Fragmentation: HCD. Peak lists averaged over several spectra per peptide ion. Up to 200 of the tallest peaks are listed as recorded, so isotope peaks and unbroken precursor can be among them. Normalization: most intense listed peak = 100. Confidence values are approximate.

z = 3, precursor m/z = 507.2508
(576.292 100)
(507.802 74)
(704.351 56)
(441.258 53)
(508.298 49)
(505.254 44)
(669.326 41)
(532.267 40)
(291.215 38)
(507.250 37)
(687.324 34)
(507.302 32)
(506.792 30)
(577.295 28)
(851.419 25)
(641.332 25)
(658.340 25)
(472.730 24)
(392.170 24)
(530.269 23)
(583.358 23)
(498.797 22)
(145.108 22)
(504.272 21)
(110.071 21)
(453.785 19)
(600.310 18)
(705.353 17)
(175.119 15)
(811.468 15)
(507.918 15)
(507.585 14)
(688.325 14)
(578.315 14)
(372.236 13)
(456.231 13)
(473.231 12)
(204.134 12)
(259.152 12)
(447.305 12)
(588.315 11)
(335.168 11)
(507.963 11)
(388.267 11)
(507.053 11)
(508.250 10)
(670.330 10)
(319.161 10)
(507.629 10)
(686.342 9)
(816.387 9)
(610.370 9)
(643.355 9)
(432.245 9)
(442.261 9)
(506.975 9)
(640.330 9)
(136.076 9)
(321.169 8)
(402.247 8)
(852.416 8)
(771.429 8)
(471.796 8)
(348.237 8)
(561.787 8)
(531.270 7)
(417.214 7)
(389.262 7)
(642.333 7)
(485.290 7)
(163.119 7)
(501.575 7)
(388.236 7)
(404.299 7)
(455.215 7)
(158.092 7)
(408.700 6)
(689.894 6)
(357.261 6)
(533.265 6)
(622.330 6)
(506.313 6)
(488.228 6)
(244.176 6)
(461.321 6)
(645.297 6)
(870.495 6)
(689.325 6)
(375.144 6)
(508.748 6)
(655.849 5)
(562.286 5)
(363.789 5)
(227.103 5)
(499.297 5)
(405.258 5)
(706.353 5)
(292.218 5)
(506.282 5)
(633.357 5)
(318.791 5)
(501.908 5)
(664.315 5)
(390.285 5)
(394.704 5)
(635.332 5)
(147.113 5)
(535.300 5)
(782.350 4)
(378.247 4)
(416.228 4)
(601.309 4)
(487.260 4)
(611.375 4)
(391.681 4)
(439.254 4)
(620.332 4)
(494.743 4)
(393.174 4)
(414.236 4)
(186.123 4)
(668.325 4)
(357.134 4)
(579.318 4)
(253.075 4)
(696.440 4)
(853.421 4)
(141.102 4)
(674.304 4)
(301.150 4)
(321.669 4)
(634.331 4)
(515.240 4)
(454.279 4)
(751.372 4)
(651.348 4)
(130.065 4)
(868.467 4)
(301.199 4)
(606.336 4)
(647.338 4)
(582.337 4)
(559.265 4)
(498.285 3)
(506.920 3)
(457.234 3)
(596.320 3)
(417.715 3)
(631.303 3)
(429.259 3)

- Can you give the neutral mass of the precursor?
  With 1.00728 as the proton mass, (m/z − 1.00728) × 3 = 1518.731 Da.

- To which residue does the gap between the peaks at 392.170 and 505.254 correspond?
  The two peaks differ by 113.084; this matches leucine or isoleucine (L/I), residue mass 113.084.

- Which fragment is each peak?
  110.071: immonium H
145.108: intact tag
158.092: y1-NH3
175.119: y1
259.152: b1
335.168: b4^2
372.236: b2
375.144: y3-NH3
392.170: y3
393.174: y3 isotope
408.700: b5^2
472.730: b6^2
473.231: b6^2 isotope
488.228: y4-NH3
494.743: y8^2
501.575: precursor-NH3^3
501.908: precursor-NH3^3 isotope
504.272: a3
505.254: y4
507.250: precursor^3
507.585: precursor^3 isotope
507.918: precursor^3 2nd isotope
508.250: precursor^3 3rd isotope
515.240: b3-NH3
532.267: b3
533.265: b3 isotope
559.265: y5-NH3
576.292: y5
577.295: y5 isotope
631.303: y10^2
641.332: a4
642.333: a4 isotope
664.315: b10-H2O^2
669.326: b4
670.330: b4 isotope
687.324: y6-NH3
688.325: y6-NH3 isotope
689.325: y6-NH3 2nd isotope
704.351: y6
705.353: y6 isotope
706.353: y6 2nd isotope
816.387: b5
851.419: y7
852.416: y7 isotope
853.421: y7 2nd isotope

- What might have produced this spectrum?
  [iTRAQ4plex]-NLC[Carbamidomethyl]HFQALGC[Carbamidomethyl]R
Certainty: secure

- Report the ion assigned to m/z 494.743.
  The peak at m/z 494.743 is the ion y8^2, which here means the last 8 residues (HFQALGCR), charge 2+.

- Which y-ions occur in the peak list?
  y1, y3, y4, y5, y6, y7, y8 and y10.

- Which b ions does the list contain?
  b1, b2, b3, b4, b5 and b6.